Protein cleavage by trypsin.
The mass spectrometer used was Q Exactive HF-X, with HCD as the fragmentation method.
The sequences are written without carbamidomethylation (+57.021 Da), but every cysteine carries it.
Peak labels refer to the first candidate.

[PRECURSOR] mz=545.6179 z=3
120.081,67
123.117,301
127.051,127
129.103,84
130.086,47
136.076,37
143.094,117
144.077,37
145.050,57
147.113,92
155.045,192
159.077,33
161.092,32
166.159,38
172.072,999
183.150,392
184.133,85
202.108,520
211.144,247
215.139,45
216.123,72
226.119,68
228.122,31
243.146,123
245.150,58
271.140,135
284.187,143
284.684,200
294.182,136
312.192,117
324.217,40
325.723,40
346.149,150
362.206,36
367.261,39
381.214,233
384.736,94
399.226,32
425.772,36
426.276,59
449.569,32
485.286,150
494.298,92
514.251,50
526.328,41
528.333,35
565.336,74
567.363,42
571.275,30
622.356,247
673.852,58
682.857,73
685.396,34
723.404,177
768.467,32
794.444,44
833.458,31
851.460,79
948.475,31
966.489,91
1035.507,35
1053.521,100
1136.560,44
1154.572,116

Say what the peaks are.
147.113 -> y1; 294.182 -> y2; 381.214 -> y3; 494.298 -> y4; 565.336 -> y5; 622.356 -> y6; 723.404 -> y7; 362.206 -> y7²⁺; 794.444 -> y8; 851.460 -> y9; 966.489 -> y10; 1053.521 -> y11; 1154.572 -> y12; 682.857 -> y14²⁺; 172.072 -> b2; 271.140 -> b3; 129.103 -> y1-H2O; 130.086 -> y1-NH3; 833.458 -> y9-H2O; 948.475 -> y10-H2O; 1035.507 -> y11-H2O; 1136.560 -> y12-H2O; 673.852 -> y14-H2O²⁺; 155.045 -> b2-NH3; 144.077 -> a2; 243.146 -> a3; 159.077 -> internal TG; 183.150 -> internal PL-CO; 211.144 -> internal PL; 215.139 -> internal LT; 312.192 -> internal PLT; 399.226 -> internal PLTS; 514.251 -> internal PLTSN(deam); 571.275 -> internal PLTSN(deam)G; 120.081 -> imm. F

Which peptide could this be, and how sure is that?
1. GNVPLTSN(deam)GATGAISFK 0.99

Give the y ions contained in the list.
y1, y2, y3, y4, y5, y6, y7, y8, y9, y10, y11, y12 and y14.

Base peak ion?
The signal at m/z 172.072 is annotated b2: the first 2 residues (GN), charge 1+.

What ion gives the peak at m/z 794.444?
The identity of the m/z 794.444 peak is y8: the last 8 residues (ATGAISFK), charge 1+.

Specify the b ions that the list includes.
b2 and b3.